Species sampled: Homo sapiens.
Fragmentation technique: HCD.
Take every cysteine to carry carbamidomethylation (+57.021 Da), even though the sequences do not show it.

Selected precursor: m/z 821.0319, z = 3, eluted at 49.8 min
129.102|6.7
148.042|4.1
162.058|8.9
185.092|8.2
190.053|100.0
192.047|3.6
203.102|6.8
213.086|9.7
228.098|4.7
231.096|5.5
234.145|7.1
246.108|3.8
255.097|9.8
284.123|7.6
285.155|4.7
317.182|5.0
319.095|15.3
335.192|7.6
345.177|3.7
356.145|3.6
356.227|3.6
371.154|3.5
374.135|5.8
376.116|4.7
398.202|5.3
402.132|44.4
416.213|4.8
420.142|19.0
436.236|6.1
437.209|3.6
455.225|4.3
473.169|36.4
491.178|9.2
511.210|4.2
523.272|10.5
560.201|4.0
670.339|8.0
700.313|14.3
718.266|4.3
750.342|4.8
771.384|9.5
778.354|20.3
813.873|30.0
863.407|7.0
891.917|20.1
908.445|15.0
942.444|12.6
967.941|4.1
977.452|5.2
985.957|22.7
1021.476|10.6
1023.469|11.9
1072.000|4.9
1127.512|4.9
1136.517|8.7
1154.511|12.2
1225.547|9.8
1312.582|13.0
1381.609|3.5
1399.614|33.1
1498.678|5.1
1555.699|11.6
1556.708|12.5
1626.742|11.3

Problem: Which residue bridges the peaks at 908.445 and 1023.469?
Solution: With a residue mass of 115.027, aspartate (D) matches the gap of 115.024.

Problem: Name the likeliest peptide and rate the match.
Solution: [Acetyl]-M[Oxidation]ETASTGVAGVSSAMDHTFSTTSK
Match confidence: very strong, 99%

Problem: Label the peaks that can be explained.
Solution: b1 190.053 | b3-H2O 402.132 | b4-H2O 473.169 | y13 1399.614 | y16(2+) 813.873 | y20(2+) 985.957 | y15(2+) 778.354 | y18(2+) 891.917 | b3 420.142 | b2 319.095 | y8 908.445 | y13(2+) 700.313 | y12 1312.582 | y19(2+) 942.444 | y15 iso1 1556.708 | y10 1154.511 | y9 1023.469 | y15 1555.699 | y16 1626.742 | y21(2+) 1021.476 | y5 523.272 | y11 1225.547 | b2-CH4SO 255.097 | internal ET-H2O 213.086 | y7 771.384 | b4 491.178 | a1 162.058 | y23(2+) 1136.517 | internal TT-H2O 185.092 | y6 670.339 | y3 335.192 | y2 234.145 | y17(2+) 863.407 | internal TT 203.102 | y1-H2O 129.102 | y4 436.236 | internal ET 231.096 | y20-NH3(2+) 977.452 | y14 1498.678 | y3-H2O 317.182 | y22(2+) 1072.000 | y23-H2O(2+) 1127.512 | internal STG-H2O 228.098 | internal GVAG 285.155 | b7-H2O 718.266 | b5-H2O 560.201 | internal STG 246.108 | internal STGV 345.177 | b3-CH4SO 356.145 | y13-H2O 1381.609

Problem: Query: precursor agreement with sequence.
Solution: From the calculated m/z, 821.0334, an error of -1.9 ppm follows.